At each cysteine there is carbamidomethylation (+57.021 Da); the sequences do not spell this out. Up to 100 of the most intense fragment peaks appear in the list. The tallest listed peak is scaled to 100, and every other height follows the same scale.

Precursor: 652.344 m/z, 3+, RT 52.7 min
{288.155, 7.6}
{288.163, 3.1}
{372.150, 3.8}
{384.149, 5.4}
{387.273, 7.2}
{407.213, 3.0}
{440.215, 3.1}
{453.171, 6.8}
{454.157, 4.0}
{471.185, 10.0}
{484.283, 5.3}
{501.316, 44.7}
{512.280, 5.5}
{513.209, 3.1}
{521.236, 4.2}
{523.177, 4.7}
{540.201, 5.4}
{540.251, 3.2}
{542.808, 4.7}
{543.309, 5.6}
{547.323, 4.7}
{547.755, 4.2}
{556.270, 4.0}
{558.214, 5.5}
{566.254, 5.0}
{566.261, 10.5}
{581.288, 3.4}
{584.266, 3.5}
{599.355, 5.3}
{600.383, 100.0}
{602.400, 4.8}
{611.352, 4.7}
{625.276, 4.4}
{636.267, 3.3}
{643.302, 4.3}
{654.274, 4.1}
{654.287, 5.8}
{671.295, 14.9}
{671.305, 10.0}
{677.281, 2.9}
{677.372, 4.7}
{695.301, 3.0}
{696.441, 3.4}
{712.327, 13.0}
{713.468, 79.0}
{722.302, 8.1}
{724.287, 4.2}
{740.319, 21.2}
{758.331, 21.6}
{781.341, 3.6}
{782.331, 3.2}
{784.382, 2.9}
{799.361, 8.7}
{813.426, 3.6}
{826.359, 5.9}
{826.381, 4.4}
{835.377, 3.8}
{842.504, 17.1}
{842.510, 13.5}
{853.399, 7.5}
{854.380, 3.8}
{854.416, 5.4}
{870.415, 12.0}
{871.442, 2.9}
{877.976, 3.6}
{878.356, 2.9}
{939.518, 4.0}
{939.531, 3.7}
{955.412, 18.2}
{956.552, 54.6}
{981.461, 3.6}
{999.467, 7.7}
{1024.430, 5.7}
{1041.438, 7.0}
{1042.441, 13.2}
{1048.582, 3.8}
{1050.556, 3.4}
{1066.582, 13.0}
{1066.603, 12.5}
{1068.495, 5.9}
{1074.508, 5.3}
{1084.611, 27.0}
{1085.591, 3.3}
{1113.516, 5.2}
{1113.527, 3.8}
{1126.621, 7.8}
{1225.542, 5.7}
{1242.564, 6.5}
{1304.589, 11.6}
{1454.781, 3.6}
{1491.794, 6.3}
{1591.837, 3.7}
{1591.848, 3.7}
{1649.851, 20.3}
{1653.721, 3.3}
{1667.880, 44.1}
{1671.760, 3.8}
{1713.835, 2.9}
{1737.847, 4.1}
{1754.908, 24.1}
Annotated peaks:
387.273	y(3) +VIR
501.316	y(4) +N
600.383	y(5) +V
713.468	y(6) +I
842.510	y(7) +E
956.552	y(8) +N
1084.611	y(9) +Q
542.808	y(9)^2+
599.355	y(10)^2+ +I
1667.880	y(15)
1754.908	y(16) +S
288.155	b(3) +SLS
671.295	b(7)
758.331	b(8) +S
999.467	b(10) +IQ
1113.516	b(11) +N
1242.564	b(12) +E
484.283	y(4)-NH3
696.441	y(6)-NH3
939.531	y(8)-NH3
1066.603	y(9)-H2O
1649.851	y(15)-H2O
654.274	b(7)-NH3
740.319	b(8)-H2O
853.399	b(9)-H2O
854.380	b(9)-NH3
981.461	b(10)-H2O
1225.542	b(12)-NH3
643.302	a(7)
372.150	int(QNE)
384.149	int(PDGN)
471.185	int(PDGNS)
584.266	int(PDGNSI)
543.309	y(9)^2+ iso1
Interpretation: SLSPDGNSIQNEIVNVIR
Estimated probability: 0.99
Calculated mass: 1954.0120 Da; Explained intensity: 62%; Observed mass: 1954.010 Da; Stretches of unproven order: S1-L2, P4-N7, V16-R18

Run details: This sample is of Chryseobacterium nematophagum origin. Proteolysis was carried out with trypsin. The instrument used was timsTOF HT.